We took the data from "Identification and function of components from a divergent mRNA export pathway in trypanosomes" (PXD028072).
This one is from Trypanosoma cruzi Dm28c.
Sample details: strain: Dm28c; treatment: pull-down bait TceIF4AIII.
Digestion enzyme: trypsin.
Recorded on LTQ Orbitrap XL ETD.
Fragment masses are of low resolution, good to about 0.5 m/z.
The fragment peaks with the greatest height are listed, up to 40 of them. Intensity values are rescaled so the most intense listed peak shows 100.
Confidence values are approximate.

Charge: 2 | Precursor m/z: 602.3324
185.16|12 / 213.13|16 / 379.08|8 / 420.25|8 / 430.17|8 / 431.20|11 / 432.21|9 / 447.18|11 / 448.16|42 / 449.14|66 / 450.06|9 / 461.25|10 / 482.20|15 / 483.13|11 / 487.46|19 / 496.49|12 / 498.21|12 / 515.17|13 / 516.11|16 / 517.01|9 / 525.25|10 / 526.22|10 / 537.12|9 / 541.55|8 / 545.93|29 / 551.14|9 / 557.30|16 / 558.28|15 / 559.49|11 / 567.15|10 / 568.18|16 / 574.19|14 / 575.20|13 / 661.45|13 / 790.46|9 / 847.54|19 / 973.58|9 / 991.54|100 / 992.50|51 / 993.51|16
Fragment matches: y4 (461.25); y6 +TV (661.45); y7 +E (790.46); y8 +G (847.54); y10 +GS (991.54); y10++ (496.49); y11++ +V (545.93); b2 +IV (213.13); y10-H2O (973.58); b6-H2O (525.25); a2 (185.16); y10 isotope (992.50)
Putative IDs: {"IVGSGETVNLSK": 0.99}
Modified residues: none
Formula: C51H90N14O19
Error: -0.3 ppm
Bonds covered: 6 of 11
Organism: Trypanosoma cruzi